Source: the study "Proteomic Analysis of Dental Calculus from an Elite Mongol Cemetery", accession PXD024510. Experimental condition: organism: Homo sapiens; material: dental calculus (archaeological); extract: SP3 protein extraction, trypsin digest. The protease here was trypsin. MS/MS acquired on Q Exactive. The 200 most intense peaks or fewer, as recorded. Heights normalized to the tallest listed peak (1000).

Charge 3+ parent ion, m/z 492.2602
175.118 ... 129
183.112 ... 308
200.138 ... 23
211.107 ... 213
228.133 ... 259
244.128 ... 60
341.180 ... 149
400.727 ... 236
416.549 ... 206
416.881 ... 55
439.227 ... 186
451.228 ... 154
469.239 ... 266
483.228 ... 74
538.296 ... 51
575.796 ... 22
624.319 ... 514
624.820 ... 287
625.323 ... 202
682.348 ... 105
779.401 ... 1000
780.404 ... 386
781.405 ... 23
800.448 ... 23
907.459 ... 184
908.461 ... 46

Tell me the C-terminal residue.
Arginine, symbol R.

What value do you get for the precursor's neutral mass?
Result 1473.759 Da; calc: (m/z − 1.00728) × 3.

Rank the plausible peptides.
LNPDKQPGSVYTR
Confidence in the match: 99%

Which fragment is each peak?
m/z 175.118: y1
m/z 439.227: y3
m/z 538.296: y4
m/z 682.348: y6
m/z 779.401: y7
m/z 907.459: y8
m/z 575.796: y10 2+
m/z 624.319: y11 2+
m/z 416.549: y11 3+
m/z 228.133: b2
m/z 469.239: b9 2+
m/z 211.107: b2-NH3
m/z 200.138: a2
m/z 244.128: int DK
m/z 341.180: int PDK
m/z 416.881: y11 3+ 13C
m/z 624.820: y11 2+ 13C
m/z 625.323: y11 2+ 13C2
m/z 780.404: y7 13C
m/z 781.405: y7 13C2
m/z 908.461: y8 13C